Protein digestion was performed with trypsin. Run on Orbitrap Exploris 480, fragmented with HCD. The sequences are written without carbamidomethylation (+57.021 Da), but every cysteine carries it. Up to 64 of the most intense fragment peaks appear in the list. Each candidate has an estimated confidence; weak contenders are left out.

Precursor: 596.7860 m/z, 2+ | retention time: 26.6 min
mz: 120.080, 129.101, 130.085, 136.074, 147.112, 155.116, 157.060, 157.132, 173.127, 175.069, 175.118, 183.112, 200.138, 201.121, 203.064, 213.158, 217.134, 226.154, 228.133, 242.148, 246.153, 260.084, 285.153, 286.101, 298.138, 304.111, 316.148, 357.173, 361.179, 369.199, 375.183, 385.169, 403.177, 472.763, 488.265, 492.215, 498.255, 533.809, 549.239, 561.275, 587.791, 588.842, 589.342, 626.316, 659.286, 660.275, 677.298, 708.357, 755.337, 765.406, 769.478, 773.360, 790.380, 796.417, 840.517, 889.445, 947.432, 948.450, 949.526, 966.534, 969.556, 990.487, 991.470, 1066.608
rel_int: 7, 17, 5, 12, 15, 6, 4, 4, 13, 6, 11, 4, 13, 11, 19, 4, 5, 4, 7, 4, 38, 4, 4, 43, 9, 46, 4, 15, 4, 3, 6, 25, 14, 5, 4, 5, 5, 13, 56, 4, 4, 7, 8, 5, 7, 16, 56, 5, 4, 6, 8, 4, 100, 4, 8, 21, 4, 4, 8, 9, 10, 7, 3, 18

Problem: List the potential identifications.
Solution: SDTVLQGMDAR
How sure: 99%

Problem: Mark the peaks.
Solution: int. TV-CO 173.127 | a(2) 175.069 | y(1) 175.118 | int. TV-H2O 183.112 | int. TV 201.121 | b(2) 203.064 | int. VL 213.158 | int. LQ 242.148 | y(2) 246.153 | b(3)-H2O 286.101 | int. DTV-H2O 298.138 | b(3) 304.111 | int. DTV 316.148 | y(3) 361.179 | a(4) 375.183 | b(4)-H2O 385.169 | b(4) 403.177 | y(4) 492.215 | b(5)-H2O 498.255 | y(5) 549.239 | b(6)-H2O 626.316 | y(6)-H2O 659.286 | y(6)-NH3 660.275 | y(6) 677.298 | y(7)-NH3 773.360 | y(7) 790.380 | y(8) 889.445 | y(9) 990.487

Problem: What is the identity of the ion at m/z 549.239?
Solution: Ion: y(5). m/z: 549.239. Corresponds to the last 5 residues (GMDAR), charge 1+.

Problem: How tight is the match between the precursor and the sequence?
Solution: From the calculated m/z, 596.7850, an error of +1.7 ppm follows.

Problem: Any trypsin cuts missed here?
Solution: No.